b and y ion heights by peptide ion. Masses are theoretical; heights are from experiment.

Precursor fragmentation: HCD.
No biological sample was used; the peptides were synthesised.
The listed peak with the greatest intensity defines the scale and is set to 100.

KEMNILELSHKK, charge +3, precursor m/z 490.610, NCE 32
147.113 <18> "y_1+"
206.637 <1> "y_3++"
250.153 <3> "y_4++"
252.118 <1> "b_4++"
258.145 <6> "b_2+"
275.208 <19> "y_2+"
306.695 <11> "y_5++"
365.202 <2> "b_6++"
389.185 <7> "b_3+"
412.267 <21> "y_3+"
427.758 <9> "y_7++"
484.300 <3> "y_8++"
499.299 <46> "y_4+"
503.228 <35> "b_4+"
541.322 <4> "y_9++"
598.311 <5> "b_10++"
606.842 <10> "y_10++"
612.383 <53> "y_5+"
616.312 <100> "b_5+"
662.358 <9> "b_11++"
671.363 <14> "y_11++"
729.396 <14> "b_6+"
741.425 <88> "y_6+"
854.509 <32> "y_7+"
858.439 <13> "b_7+"
967.594 <2> "y_8+"
971.523 <1> "b_8+"
1058.555 <1> "b_9+"
1081.636 <3> "y_9+"

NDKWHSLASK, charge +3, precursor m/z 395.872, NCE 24
147.113 <14> "y_1+"
230.077 <10> "b_2+"
234.145 <12> "y_2+"
305.182 <17> "y_3+"
321.682 <9> "y_6++"
341.159 <18> "b_5++"
384.675 <13> "b_6++"
414.722 <26> "y_7++"
418.266 <14> "y_4+"
441.217 <4> "b_7++"
476.735 <6> "b_8++"
478.769 <56> "y_8++"
505.298 <44> "y_5+"
520.251 <9> "b_9++"
536.283 <100> "y_9++"
544.251 <4> "b_4+"
642.357 <14> "y_6+"
681.310 <4> "b_5+"
828.436 <10> "y_7+"

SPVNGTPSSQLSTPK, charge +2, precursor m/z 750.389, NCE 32
147.113 <5> "y_1+"
185.092 <28> "b_2+"
244.166 <30> "y_2+"
284.160 <23> "b_3+"
345.213 <6> "y_3+"
398.203 <10> "b_4+"
432.245 <6> "y_4+"
455.225 <5> "b_5+"
472.756 <4> "y_9++"
545.329 <5> "y_5+"
556.273 <7> "b_6+"
673.388 <4> "y_6+"
706.873 <6> "y_14++"
760.420 <2> "y_7+"
847.452 <5> "y_8+"
944.505 <100> "y_9+"
955.448 <2> "b_10+"
1045.552 <12> "y_10+"
1102.574 <29> "y_11+"
1216.617 <36> "y_12+"
1315.685 <8> "y_13+"

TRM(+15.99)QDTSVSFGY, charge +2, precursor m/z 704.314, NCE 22
182.081 <89> "y_1+"
239.103 <42> "y_2+"
386.171 <33> "y_3+"
468.216 <10> "b_8++"
473.203 <40> "y_4+"
511.732 <25> "b_9++"
585.266 <12> "b_10++"
613.777 <49> "b_11++"
648.277 <8> "b_5+"
749.325 <12> "b_6+"
836.357 <14> "b_7+"
935.425 <100> "b_8+"
1022.457 <66> "b_9+"
1169.526 <34> "b_10+"
1226.547 <19> "b_11+"